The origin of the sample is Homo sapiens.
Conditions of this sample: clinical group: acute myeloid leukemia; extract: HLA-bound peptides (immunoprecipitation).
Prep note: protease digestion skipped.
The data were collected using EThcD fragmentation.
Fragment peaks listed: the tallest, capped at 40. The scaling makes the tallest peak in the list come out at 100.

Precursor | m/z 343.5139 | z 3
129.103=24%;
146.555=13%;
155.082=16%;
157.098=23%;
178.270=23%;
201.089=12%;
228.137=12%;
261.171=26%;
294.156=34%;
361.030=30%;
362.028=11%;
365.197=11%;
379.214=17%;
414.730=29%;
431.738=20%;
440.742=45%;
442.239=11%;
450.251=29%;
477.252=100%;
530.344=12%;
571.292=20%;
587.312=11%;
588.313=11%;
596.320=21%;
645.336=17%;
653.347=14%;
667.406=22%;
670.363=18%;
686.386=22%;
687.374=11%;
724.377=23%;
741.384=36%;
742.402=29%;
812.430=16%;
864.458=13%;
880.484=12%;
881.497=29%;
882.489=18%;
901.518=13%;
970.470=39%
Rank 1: EAAAVHGARF
Reliability: near certain, 99%
Runners-up: none
Formula: C45H69N15O13 | Share of listed intensity explained: 46% | Backbone bonds with an ion: 9 of 9 | Protein match: RNA-binding protein 26 (RBM26, Q5T8P6) | Species: Homo sapiens | Neutral mass: 1027.520 Da
Peak assignments:
129.103=24% ?;
146.555=13% ?;
155.082=16% ?;
157.098=23% ?;
178.270=23% ?;
201.089=12% b(2);
228.137=12% ?;
261.171=26% ?;
294.156=34% y(5)(2+);
361.030=30% ?;
362.028=11% ?;
365.197=11% int. AVHG;
379.214=17% y(7)(2+);
414.730=29% y(8)(2+);
431.738=20% ?;
440.742=45% c(9)(2+);
442.239=11% z(9)(2+);
450.251=29% y(4);
477.252=100% ?;
530.344=12% ?;
571.292=20% z(5);
587.312=11% y(5);
588.313=11% ?;
596.320=21% c(6);
645.336=17% ?;
653.347=14% c(7);
667.406=22% ?;
670.363=18% z(6);
686.386=22% y(6);
687.374=11% ?;
724.377=23% c(8);
741.384=36% z(7);
742.402=29% z(7)+H;
812.430=16% z(8);
864.458=13% ?;
880.484=12% c(9);
881.497=29% ?;
882.489=18% ?;
901.518=13% ?;
970.470=39% ?